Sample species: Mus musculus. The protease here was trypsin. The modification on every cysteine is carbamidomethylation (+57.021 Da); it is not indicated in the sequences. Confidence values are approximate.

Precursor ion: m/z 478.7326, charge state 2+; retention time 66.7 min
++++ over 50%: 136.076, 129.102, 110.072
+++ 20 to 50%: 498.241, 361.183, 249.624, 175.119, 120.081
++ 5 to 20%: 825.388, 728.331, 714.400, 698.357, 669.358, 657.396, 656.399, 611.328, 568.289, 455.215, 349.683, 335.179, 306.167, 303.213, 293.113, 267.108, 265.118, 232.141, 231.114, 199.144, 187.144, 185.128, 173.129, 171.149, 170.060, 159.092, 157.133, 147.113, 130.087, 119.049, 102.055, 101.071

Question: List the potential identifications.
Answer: (-17.03)-QFSLHEGR
Probability correct: 99%
Other possibilities: n/a

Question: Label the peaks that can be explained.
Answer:
* 101.071 = imm. Q
* 102.055 = imm. E
* 110.072 = imm. H
* 120.081 = imm. F
* 175.119 = y1
* 231.114 = a2
* 232.141 = y2
* 249.624 = y4²⁺
* 306.167 = y5²⁺
* 349.683 = y6²⁺
* 361.183 = y3
* 498.241 = y4
* 611.328 = y5
* 698.357 = y6